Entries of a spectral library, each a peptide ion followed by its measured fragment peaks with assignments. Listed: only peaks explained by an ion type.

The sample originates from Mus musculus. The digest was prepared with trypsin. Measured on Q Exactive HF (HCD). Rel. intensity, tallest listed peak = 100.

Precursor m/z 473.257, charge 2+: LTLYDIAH
136.076  60 imm(Y)
156.077  100 y(1)
187.144  70 a(2)
197.129  31 b(2)-H2O
215.139  39 b(2)
227.114  51 y(2)
340.198  16 y(3)
392.181  30 int LYD
455.225  17 y(4)
618.289  22 y(5)
731.374  12 y(6)
Posterior probability: 99%